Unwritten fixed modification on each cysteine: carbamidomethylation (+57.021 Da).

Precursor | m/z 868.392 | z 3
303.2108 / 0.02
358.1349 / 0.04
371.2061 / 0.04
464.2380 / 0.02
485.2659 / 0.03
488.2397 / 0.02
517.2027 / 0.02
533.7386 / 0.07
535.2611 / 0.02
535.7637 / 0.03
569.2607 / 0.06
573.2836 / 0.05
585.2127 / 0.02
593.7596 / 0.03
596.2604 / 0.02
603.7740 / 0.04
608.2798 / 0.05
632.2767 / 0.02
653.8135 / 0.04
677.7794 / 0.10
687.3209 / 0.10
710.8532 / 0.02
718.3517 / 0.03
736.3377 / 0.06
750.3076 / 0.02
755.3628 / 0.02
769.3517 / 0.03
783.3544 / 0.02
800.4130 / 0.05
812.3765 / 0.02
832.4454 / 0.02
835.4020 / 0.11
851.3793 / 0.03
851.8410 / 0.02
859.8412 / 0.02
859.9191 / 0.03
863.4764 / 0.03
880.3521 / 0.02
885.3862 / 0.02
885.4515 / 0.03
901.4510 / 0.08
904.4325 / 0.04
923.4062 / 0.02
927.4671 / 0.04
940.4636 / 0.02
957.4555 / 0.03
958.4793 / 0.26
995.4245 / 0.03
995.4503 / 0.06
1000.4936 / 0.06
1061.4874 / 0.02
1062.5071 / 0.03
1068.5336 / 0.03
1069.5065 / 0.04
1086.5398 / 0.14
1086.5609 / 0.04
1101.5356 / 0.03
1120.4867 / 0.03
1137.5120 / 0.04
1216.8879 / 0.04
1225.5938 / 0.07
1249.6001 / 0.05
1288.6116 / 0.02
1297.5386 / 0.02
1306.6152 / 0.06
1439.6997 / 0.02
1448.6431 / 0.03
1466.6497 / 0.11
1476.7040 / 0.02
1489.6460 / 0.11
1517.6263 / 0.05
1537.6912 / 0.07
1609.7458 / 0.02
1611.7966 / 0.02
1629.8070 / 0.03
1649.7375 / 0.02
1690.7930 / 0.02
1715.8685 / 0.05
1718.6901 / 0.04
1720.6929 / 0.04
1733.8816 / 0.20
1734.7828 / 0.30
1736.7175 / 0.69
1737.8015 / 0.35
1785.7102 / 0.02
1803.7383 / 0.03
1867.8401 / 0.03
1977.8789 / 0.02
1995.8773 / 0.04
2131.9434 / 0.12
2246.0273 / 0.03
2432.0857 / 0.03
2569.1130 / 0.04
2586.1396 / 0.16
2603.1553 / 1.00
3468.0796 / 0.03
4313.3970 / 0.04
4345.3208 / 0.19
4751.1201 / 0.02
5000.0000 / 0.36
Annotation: 358.13 [b4+] | 371.21 [y3+] | 533.74 [b10++] | 535.26 [y10-NH3++] | 569.26 [b11++] | 573.28 [y5+] | 608.28 [b6+] | 653.81 [y12++] | 677.78 [b13++] | 687.32 [y6+] | 736.34 [b7+] | 750.31 [b14-H2O++] | 769.35 [y14++] | 800.41 [y7+] | 835.40 [b8+] | 851.84 [b16++] | 901.45 [y8+] | 940.46 [y9-H2O+] | 958.48 [y9+] | 995.42 [b9+] | 1068.53 [y10-H2O+] | 1069.51 [y10-NH3+] | 1086.54 [y10+] | 1120.49 [b11-NH3+] | 1137.51 [b11+] | 1249.60 [y11+] | 1288.61 [y12-H2O+] | 1297.54 [b12+] | 1306.62 [y12+] | 1448.64 [y13-H2O+] | 1466.65 [y13+] | 1517.63 [b14+] | 1537.69 [y14+] | 1785.71 [b17-H2O+] | 1803.74 [b17+] | 1867.84 [y17+] | 1977.88 [y18-H2O+] | 1995.88 [y18+] | 2246.03 [y20+] | 2432.09 [y22+] | 2603.16 [parent+]
Candidate: NGGEIHQVCAACGYQGTINMASHK
How sure: firm, 99%
Formula: C106H167N35O36S3 | Monoisotopic mass: 2602.1475 Da | Bond coverage: 17 of 23 | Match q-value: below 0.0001 | Observed mass: 2602.154 Da | Residues whose order the peaks leave open: N1-G2, G3-E4, I5-H6, M20-A21, S22-K24

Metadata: The sample comes from Adineta vaga. Recorded for this sample: material: whole animal soluble protein extract. Digestion of the proteins employed trypsin. For these measurements the instrument was timsTOF Pro.